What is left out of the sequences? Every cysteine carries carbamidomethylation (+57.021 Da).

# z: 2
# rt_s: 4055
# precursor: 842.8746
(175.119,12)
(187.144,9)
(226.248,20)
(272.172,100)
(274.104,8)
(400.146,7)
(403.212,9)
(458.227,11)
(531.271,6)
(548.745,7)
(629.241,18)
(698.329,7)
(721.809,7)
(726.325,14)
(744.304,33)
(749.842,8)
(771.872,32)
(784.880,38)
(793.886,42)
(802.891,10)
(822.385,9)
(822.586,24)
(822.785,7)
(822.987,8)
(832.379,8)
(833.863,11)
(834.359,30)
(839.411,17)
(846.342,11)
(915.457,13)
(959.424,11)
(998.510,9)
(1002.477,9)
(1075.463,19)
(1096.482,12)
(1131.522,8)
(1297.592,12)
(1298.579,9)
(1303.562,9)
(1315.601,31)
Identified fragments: y1 175.12; y2 272.17; y6 846.34; y7 959.42; y8 1096.48; y8(2+) 548.75; y12(2+) 749.84; b3 274.10; b5 458.23; b7 726.33; b8 839.41; b9 1002.48; b10 1131.52; y8-H3PO4 998.51; b12-H3PO4 1315.60; a7 698.33; parent-H3PO4(2+) 793.89; parent-H2O(2+) 833.86; parent-NH3(2+) 834.36
Candidate: GESLAMHLYETT(+79.97)PR
Conf.: 0.90
Also possible: GESLAMHLYET(+79.97)TPR - 0.05
Formula: C69H110N19O26PS; Calculated monoisotopic mass: 1683.7328 Da; Matched intensity: 54%; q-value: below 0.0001; Precursor neutral mass: 1683.735 Da

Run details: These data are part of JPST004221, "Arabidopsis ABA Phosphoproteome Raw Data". The sample originates from Arabidopsis thaliana. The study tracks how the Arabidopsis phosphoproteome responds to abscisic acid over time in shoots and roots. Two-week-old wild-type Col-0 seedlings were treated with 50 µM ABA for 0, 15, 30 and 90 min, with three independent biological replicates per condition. Recorded for this sample: strain: Col-0; genotype: wild type; material: root; treatment: abscisic acid (ABA); dose: 50 µM; time: 0 min; extract: phosphopeptide enrichment (HAMMOC). The protease here was trypsin. Fragmentation by HCD; spectra measured on Q Exactive.